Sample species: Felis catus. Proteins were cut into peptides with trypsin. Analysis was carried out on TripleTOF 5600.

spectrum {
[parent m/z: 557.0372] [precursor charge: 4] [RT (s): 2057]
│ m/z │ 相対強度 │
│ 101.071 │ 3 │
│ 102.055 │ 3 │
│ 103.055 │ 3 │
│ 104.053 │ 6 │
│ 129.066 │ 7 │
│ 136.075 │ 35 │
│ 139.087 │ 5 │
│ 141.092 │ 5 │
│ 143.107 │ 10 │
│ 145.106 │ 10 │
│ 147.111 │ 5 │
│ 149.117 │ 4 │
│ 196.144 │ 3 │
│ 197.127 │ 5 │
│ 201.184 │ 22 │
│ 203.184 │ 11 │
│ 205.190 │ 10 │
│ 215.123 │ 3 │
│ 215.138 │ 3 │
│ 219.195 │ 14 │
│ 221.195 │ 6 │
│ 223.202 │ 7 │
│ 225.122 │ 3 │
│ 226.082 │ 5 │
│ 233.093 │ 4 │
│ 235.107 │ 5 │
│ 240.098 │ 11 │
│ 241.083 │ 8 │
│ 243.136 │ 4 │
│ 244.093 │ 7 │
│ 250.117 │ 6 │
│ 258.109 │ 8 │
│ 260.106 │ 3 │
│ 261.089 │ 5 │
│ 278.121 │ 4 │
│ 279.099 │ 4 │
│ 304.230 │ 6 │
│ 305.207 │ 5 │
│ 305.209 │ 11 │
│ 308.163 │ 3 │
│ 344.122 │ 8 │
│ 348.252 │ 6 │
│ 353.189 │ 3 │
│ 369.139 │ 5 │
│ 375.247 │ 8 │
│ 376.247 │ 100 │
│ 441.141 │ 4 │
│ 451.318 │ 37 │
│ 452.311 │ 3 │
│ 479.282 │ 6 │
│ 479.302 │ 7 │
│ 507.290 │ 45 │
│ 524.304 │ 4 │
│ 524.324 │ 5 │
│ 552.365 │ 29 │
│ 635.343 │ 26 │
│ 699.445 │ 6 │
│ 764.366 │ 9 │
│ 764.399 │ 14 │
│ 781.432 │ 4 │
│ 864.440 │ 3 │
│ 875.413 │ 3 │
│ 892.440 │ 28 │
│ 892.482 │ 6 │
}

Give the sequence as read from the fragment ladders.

The precursor's neutral mass is 2224.120 Da, given m/z 557.0372 and charge 4+.

Start at 19.018 (water plus a proton) and follow the y series from the C-terminus:
y1 451.318: +432.300 = K(+304.21)
y2 552.365: +101.047 = T
y3 699.445: +147.080 = F
Spacing between the final y ion and MH+: 1525.68 = a gap, not read here

Series: b; read from: N-terminus; start: a proton (1.007):
b1 376.247: +375.240 = A with the terminal +304.21
b2 507.290: +131.043 = M
b3 635.343: +128.053 = Q
b4 764.399: +129.056 = E
b5 892.440: +128.041 = Q

Given the precursor mass, the b ion at 892.440 and the y ion at 699.445 break bonds that are 634.25 apart: a gap, not read here

Partial sequence: [iTRAQ8plex]-AMQEQ<gap 634.25>FTK[iTRAQ8plex].

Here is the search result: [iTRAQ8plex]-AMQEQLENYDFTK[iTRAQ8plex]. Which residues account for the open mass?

- LENYD: calculated 634.260, observed 634.25
Its calculated mass is 2224.130 Da, and the precursor gives 2224.120.

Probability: 99%
Peak annotations:
Imm-Q 101.07
Imm-E 102.06
Imm-M 104.05
Imm-Y 136.08
int. LE-CO 215.14
int. LE-H2O 225.12
int. EN-H2O 226.08
int. QE-H2O 240.10
int. LE 243.14
int. EN 244.09
int. QE 258.11
int. MQ 260.11
int. YD 279.10
a1 348.25
b1 376.25
y1 451.32
a2 479.30
b2 507.29
y2 552.37
b3 635.34
y3 699.45
b4 764.40
b5-NH3 875.41
b5 892.44